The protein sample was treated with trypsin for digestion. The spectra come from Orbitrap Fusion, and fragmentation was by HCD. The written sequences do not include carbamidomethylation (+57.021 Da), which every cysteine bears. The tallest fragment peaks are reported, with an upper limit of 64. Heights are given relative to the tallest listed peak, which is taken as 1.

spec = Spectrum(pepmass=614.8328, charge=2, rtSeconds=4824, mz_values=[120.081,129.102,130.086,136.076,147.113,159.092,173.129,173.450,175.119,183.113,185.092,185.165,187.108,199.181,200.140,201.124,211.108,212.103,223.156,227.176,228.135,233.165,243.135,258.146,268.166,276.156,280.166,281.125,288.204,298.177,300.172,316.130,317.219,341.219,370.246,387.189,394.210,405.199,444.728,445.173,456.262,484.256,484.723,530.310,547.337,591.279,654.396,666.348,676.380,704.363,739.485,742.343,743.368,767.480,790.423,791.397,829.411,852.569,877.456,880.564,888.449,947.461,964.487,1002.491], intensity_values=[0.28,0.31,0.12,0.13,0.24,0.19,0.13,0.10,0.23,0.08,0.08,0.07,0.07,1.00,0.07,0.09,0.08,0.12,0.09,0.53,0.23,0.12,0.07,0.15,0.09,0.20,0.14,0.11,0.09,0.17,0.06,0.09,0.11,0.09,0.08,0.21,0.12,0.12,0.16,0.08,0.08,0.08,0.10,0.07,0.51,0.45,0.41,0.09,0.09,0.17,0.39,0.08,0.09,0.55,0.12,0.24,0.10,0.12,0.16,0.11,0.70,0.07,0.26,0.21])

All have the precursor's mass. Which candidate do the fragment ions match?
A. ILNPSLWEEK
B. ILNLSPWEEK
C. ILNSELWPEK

The answer is ILNPSLWEEK, option A.

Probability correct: 99%
Fragment ions: 129.102 y_1-18, 130.086 y_1-17, 147.113 y_1, 159.092 W immonium, 173.129 int(SL-28), 183.113 int(SL-18), 185.092 int(PS), 199.181 a_2, 200.140 int(LN-28), 201.124 int(SL), 212.103 int(NP), 227.176 b_2, 228.135 int(LN), 258.146 y_2-18, 276.156 y_2, 280.166 int(PSL-18), 298.177 int(PSL), 300.172 int(LW), 316.130 int(WE), 341.219 b_3, 387.189 y_3-18, 405.199 y_3, 444.728 y_7(2+), 445.173 int(WEE), 484.256 int(PSLW), 591.279 y_4, 704.363 y_5, 742.343 int(PSLWEE), 791.397 y_6, 888.449 y_7, 1002.491 y_8
Likely interfering peptide: VLRDLGLLSSNEPFKR, charge 3, m/z 615.35; its peaks: 175.119 y_1, 547.337 y_4, 654.396 b_6, 676.380 y_5, 767.480 b_7, 790.423 y_6, 877.456 y_7, 880.564 b_8, 964.487 y_8